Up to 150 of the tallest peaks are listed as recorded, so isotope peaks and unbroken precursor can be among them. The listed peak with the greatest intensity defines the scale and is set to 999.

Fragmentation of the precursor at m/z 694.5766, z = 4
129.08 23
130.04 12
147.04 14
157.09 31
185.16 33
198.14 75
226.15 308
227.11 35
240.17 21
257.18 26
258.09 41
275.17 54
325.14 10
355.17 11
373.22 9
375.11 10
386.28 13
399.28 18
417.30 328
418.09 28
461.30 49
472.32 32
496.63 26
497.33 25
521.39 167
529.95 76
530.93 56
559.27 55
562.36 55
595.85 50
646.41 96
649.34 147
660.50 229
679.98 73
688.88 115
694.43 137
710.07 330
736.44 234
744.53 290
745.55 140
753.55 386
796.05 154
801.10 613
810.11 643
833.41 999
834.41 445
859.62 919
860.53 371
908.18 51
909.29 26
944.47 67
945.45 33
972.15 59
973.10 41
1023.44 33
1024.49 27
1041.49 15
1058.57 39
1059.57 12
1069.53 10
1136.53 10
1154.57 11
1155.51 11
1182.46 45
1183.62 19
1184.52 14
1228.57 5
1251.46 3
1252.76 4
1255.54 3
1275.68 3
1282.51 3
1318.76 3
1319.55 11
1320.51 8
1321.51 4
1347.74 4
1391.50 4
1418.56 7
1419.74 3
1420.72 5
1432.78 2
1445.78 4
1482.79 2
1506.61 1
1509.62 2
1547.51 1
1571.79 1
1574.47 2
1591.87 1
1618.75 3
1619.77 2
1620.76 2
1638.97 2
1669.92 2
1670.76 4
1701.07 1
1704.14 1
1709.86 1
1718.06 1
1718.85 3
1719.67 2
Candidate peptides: {"RENFC[Glutathione]NIHVSLVPQPSSTGEQK": "likely, 80%", "something unlisted": "unlikely, 20%"}
Assigned peaks:
y2-H2O 257.18
y2 275.17
y8++ 417.30
y4 461.30
y10++ 529.95
y5 562.36
y6 649.34
b8++ 660.50
b9++ or b16+++ 710.07
y7 736.44
b10-H2O++ 744.53
b10++ 753.55
b11-H2O++ 801.10
b11++ 810.11
y8 833.41
y8 13C 834.41
b12++ 859.62
b13++ 908.18
y9-NH3 944.47
y9-NH3 13C 945.45
b14++ 972.15
y10 1058.57
y10 13C 1059.57
b7 1182.46
b7 13C 1183.62

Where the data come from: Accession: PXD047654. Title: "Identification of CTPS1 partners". Sample organism: Homo sapiens. Sample details: strain: HEK293T; material: cells; extract: GFP-Trap immunoprecipitate, on-bead tryptic digest. The sample was digested using trypsin. Recorded with HCD fragmentation (instrument: Orbitrap Fusion). Fragment tolerance: 0.5 m/z.